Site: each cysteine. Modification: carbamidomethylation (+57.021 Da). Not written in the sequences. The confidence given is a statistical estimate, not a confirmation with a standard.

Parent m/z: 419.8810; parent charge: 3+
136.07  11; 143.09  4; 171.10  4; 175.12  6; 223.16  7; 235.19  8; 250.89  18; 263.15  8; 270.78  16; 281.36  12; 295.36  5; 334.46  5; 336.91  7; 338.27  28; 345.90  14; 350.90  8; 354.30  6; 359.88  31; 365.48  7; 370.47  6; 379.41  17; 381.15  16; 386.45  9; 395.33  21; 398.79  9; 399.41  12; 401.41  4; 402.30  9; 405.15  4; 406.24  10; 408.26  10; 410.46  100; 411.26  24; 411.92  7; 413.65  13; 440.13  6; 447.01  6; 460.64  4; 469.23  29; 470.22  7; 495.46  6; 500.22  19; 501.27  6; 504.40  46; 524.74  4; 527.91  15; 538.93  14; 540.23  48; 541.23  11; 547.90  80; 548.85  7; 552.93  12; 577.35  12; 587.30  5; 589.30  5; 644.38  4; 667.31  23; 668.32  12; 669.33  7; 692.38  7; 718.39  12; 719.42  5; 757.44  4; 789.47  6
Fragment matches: 175.12 -> y1 +R; 338.27 -> y2 +Y; 469.23 -> y3 +M; 235.19 -> y3 2+; 540.23 -> y4 +A; 270.78 -> y4 2+; 504.40 -> y8 2+; 547.90 -> y9 2+ +S; 379.41 -> b3 +YSK; 589.30 -> b5 +PL; 295.36 -> b5 2+; 718.39 -> b6 +E; 359.88 -> b6 2+; 789.47 -> b7 +A; 395.33 -> b7 2+; 350.90 -> b6-H2O 2+; 386.45 -> b7-H2O 2+; 223.16 -> a2; 136.07 -> Imm-Y; 470.22 -> y3 13C; 541.23 -> y4 13C; 719.42 -> b6 13C
Putative peptide: YSKPLEAMYR
How sure: secure, 99%
Modified residues: none | Calculated monoisotopic mass: 1256.6223 Da | Explained intensity: 46% | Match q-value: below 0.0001 | Precursor neutral mass: 1256.621 Da | Stretches of unproven order: P4-L5

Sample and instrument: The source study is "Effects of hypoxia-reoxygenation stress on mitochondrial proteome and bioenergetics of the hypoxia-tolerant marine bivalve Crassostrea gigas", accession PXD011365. Species sampled: Magallana gigas. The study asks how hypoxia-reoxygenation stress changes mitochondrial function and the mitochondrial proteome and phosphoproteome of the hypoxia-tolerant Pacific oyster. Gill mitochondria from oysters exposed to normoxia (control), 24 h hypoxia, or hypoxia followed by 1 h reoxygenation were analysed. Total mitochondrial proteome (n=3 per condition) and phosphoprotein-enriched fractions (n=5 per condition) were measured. Experimental condition: material: gill mitochondria; extract: phosphoprotein-enriched mitochondrial proteins. Digested with trypsin. Low-resolution MS/MS; allow 0.5 m/z on fragment masses.